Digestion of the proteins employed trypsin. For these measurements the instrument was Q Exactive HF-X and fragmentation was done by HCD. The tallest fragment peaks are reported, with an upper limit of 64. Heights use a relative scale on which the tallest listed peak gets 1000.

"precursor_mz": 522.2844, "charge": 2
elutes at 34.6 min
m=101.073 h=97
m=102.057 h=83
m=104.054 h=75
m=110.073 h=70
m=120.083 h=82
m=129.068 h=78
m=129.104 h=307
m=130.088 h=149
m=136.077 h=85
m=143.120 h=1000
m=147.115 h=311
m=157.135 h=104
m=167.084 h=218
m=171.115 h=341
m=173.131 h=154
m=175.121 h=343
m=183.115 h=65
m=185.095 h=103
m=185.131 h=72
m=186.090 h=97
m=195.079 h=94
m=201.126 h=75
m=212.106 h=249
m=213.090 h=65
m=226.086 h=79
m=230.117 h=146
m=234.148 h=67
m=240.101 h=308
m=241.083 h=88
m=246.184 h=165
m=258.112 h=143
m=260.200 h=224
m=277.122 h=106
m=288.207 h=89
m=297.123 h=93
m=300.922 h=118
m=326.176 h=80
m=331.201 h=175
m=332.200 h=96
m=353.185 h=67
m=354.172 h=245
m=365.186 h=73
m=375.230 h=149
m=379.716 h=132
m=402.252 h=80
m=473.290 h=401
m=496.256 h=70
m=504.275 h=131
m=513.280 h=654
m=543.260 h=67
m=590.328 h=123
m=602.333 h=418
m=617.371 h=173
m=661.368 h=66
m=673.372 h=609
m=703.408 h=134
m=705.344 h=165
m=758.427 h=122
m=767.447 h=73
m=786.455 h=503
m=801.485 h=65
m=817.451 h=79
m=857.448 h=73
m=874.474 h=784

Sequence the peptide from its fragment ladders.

Precursor: m/z 522.2844; charge: 2+; neutral mass: 1042.554 Da.

y ladder (C-terminus first), start = water + proton (19.018):
y1 175.121: +156.103 = R
y2 288.207: +113.086 = L/I
y3 402.252: +114.045 = N
y4 473.290: +71.038 = A
y5 602.333: +129.043 = E
y6 673.372: +71.039 = A
y7 786.455: +113.083 = L/I
From the final y ion to the full peptide (MH+): 257.11 = possibly A + W, or E + Q (order not shown)

These singly charged ions give only part of the sequence: <gap 257.11>LAEANLR. L = Leu or Ile.

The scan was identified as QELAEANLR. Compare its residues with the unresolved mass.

Gap 257.11 -> QE (257.101)
The whole peptide comes to 1042.541 Da, against 1042.554 measured.

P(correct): 99%
Peak labels: [(101.07, "a1+"), (102.06, "Imm-E"), (175.12, "y1+"), (230.12, "a2+"), (240.10, "b2-H2O+"), (241.08, "b2-NH3+"), (258.11, "b2+"), (288.21, "y2+"), (353.19, "b3-H2O+"), (354.17, "b3-NH3+"), (402.25, "y3+"), (473.29, "y4+"), (513.28, "p-H2O++"), (602.33, "y5+"), (673.37, "y6+"), (786.46, "y7+")]